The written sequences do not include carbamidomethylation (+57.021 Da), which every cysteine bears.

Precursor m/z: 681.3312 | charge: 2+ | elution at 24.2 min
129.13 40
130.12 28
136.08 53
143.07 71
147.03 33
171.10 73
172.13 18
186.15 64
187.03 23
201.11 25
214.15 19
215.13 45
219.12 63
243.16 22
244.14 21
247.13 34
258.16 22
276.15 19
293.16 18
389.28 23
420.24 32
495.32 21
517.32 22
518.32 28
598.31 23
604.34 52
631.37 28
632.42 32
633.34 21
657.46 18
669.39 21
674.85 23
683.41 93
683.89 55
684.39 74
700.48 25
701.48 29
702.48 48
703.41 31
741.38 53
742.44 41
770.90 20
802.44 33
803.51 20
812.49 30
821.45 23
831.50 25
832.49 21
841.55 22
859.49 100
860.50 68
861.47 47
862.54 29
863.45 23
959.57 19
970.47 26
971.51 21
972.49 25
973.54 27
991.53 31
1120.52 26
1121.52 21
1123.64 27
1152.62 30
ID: QIM[+15.9949]AECLVPER (40%)
Precursor neutral mass: 1360.648 Da
Fragment annotation: 214.15 [a2], 389.28 [b3], 973.54 [y8], 1120.52 [y9], 1121.52 [y9 isotope]

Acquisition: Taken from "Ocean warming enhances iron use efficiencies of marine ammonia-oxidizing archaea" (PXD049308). Taxonomy: Nitrosopumilus maritimus SCM1. Experimental condition: strain: SCM1; material: whole cells; medium: trace metal clean medium with 1 mM ammonia. Digestion of the proteins employed trypsin. Run on Orbitrap Fusion. Fragment masses are of low resolution, good to about 0.5 m/z.